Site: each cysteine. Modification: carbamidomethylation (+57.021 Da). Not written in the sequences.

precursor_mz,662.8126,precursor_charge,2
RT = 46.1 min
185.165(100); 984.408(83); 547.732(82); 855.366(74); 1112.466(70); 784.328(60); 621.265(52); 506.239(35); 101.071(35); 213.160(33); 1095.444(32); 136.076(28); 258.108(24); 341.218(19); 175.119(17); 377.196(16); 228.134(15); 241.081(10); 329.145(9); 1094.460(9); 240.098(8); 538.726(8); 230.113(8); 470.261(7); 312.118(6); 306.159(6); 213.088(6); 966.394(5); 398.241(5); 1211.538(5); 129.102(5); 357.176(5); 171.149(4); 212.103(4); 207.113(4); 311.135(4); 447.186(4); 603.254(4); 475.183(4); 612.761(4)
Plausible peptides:
- LVQEAYDEAMR | firm
Formula: C56H89N15O20S | Backbone bonds with an ion: 10 of 10 | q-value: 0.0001 | Protein: ATP-dependent zinc metalloprotease FtsH (ftsH, A0ABX6EL34) | Position in protein: 557-567 | Residues whose order the peaks leave open: none
Ions assigned:
101.07  Q immonium
136.08  Y immonium
175.12  y1
185.17  a2
213.16  b2
228.13  int. VQ
230.11  int. QE-CO
240.10  int. QE-H2O
258.11  int. QE
306.16  y2
311.14  y5^2+
329.15  int. QEA
341.22  b3
357.18  int. VQE
377.20  y3
470.26  b4
506.24  y4
547.73  y9-H2O^2+
603.25  y5-H2O
621.27  y5
784.33  y6
855.37  y7
966.39  y8-H2O
984.41  y8
1094.46  y9-H2O
1095.44  y9-NH3
1112.47  y9
1211.54  y10

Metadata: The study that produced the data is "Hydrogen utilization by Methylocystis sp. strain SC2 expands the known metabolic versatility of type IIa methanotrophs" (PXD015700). Taxonomy: Methylocystis hydrogenophila. Sample conditions: strain: SC2; material: cells. Peptides were produced with trypsin as the protease. Spectra from Q Exactive.